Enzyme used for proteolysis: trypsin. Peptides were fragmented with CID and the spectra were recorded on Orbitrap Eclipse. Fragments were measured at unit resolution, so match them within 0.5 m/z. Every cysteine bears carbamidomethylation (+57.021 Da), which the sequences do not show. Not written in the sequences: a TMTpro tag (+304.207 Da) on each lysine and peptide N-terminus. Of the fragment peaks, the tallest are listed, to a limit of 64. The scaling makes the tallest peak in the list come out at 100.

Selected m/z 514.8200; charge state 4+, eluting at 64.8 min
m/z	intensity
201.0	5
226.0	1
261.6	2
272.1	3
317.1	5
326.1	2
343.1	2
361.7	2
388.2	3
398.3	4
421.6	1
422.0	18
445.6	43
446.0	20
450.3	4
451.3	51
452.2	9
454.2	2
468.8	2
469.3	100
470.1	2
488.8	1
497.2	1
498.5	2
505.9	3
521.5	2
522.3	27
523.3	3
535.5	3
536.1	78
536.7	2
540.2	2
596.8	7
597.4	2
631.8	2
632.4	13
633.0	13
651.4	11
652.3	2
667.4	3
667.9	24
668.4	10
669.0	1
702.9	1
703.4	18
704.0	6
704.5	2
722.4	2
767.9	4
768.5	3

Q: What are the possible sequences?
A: KQDVLAAAEAK
Match confidence: 99%

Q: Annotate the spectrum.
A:
ion	m/z
y4^2	361.7
y1	451.3
y1 isotope	452.2
y2	522.3
y2 isotope	523.3
b6^2	632.4
y3	651.4
y3 isotope	652.3
b7^2	667.9
b8^2	703.4
y4	722.4
b9^2	767.9

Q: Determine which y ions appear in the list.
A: y1, y2, y3 and y4.

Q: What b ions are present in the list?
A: b6, b7, b8 and b9.

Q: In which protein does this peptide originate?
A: Dihydrolipoamide acetyltransferase component of pyruvate dehydrogenase complex (KY5_2166, A0A291Q6W9), residues 316 to 326.

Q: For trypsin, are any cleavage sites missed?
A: The count is 1, after K1.